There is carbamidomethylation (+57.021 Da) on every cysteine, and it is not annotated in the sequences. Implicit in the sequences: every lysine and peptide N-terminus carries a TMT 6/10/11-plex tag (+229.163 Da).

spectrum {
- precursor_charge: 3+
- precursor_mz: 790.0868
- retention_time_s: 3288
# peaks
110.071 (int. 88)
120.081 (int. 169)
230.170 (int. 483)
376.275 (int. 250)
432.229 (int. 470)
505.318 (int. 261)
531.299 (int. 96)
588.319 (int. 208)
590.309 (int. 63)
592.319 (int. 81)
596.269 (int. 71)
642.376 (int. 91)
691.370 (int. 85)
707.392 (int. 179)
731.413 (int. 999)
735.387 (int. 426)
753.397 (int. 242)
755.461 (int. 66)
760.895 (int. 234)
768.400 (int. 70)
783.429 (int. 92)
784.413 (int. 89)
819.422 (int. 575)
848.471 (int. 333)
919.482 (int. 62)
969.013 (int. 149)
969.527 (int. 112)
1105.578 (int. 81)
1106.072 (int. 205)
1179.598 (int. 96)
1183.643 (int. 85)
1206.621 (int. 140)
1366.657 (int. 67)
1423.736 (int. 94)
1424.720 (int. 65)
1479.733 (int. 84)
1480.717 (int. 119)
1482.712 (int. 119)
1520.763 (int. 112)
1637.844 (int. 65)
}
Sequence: SDVGFLPPFPTLDPEEK with a sodium ion in place of a proton (+21.982 Da) (unlocalised) (90%)
Protein: Afamin (AFM, P43652); Organism: Homo sapiens
Fragment ions: y1 at 376.275 | y2 at 505.318 | y4 at 731.413 | y8 at 1179.598 | y8++ at 590.309 | y10 at 1423.736 | y11++ at 760.895 | y14++ at 919.482 | y15++ at 969.013 | b2 at 432.229 | b3 at 531.299 | b4 at 588.319 | b5 at 735.387 | b6 at 848.471 | b13 at 1637.844 | a5 at 707.392 | precursor-NH3+++ at 784.413 | imm F at 120.081 | cleaved tag at 230.170

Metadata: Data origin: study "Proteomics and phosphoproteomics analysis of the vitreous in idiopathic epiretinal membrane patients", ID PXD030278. The sample was sourced from Homo sapiens. Protein digestion was performed with trypsin. Data were collected with HCD fragmentation on Orbitrap Exploris 480.